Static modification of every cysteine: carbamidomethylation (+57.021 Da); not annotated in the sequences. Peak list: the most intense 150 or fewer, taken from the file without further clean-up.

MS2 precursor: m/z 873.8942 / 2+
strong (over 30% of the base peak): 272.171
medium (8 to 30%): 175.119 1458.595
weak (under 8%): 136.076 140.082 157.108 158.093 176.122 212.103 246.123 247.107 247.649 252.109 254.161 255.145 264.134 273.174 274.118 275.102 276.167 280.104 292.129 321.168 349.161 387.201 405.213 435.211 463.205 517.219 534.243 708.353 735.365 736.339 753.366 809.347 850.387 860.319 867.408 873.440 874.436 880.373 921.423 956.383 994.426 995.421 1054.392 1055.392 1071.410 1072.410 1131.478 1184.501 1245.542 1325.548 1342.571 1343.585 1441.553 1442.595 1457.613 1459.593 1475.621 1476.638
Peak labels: 136.076 [immonium Y], 157.108 [y1-H2O], 158.093 [y1-NH3], 175.119 [y1], 176.122 [y1 13C], 212.103 [int PN], 252.109 [int NH], 254.161 [y2-H2O], 255.145 [y2-NH3], 264.134 [a2], 272.171 [y2], 273.174 [y2 13C], 274.118 [b2-H2O], 275.102 [b2-NH3], 292.129 [b2], 349.161 [int PNH], 387.201 [y3], 405.213 [b3], 463.205 [int PNHN], 534.243 [int PNHNA], 735.365 [b6-H2O], 736.339 [b6-NH3], 753.366 [b6], 809.347 [y7], 850.387 [b7-NH3], 867.408 [b7], 880.373 [y8], 921.423 [b8-NH3], 994.426 [y9], 995.421 [y9 13C], 1131.478 [y10], 1245.542 [b11], 1325.548 [y12-NH3], 1342.571 [y12], 1343.585 [y12 13C], 1457.613 [b13-H2O], 1458.595 [b13-NH3], 1459.593 [b13-NH3 13C], 1475.621 [b13]
Best candidate: QYLPNHNAGSYDDPR
P(correct): 99%
Modifications: none | Molecular formula: C75H107N23O26 | Calculated monoisotopic mass: 1745.7758 Da | Precursor error: -1.1 ppm | Matched intensity: 87% | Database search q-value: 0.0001 | Residues the ladder does not order: Q1-Y2, P4-N5, G9-Y11

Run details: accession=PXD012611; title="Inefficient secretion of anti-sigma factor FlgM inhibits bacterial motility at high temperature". Species: Escherichia coli. Recorded for this sample: run type: fraction series; material: cells; pool: peptides of all growth temperatures (37°C and 42°C); extract: high pH reversed-phase peptide fraction. Proteins were cut into peptides with trypsin. The spectra were recorded on Q Exactive.